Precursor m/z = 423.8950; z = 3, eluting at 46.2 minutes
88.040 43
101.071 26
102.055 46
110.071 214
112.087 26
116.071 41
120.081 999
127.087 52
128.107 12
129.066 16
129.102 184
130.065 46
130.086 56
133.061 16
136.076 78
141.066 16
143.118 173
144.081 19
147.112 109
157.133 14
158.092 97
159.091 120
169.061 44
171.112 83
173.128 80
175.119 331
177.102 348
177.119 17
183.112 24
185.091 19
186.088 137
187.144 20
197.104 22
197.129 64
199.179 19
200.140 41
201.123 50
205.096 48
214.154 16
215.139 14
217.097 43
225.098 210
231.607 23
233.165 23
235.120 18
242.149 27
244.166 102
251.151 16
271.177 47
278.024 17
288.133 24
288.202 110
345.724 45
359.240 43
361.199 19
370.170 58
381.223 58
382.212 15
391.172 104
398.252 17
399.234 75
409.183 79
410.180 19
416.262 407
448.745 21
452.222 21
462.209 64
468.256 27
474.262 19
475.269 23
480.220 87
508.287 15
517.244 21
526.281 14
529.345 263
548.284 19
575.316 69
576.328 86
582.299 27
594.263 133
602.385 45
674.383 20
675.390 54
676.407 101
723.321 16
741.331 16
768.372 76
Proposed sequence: HSPSANFLQLR
How sure: secure, 99%
Calculated monoisotopic mass: 1268.6626 Da; Mass error: +0.5 ppm; Matched intensity: 56%; Cleavages seen: 8 of 10; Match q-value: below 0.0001; Order taken from the database: H1-S2, P3-S4
Annotation:
120.081: Imm-F
416.262: y3
175.119: y1
529.345: y4
110.071: Imm-H
225.098: b2
186.088: int. AN
594.263: b6
288.202: y2
391.172: b4-H2O
158.092: y1-NH3
480.220: b5
409.183: b4
399.234: y3-NH3
462.209: b5-H2O
370.170: int. PSAN
205.096: b4²⁺
271.177: y2-NH3
242.149: int. LQ
101.071: Imm-Q
112.087: Imm-R-NH3
231.607: b5-H2O²⁺
197.104: a2
517.244: int. PSANF
452.222: a5
548.284: b10²⁺
185.091: int. SP
398.252: y3-H2O
723.321: b7-H2O
741.331: b7
214.154: int. LQ-CO

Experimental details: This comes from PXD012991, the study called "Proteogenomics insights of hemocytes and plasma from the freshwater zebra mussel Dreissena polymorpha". Species of origin: Dreissena polymorpha. For digestion, trypsin was used. Data acquired on Q Exactive.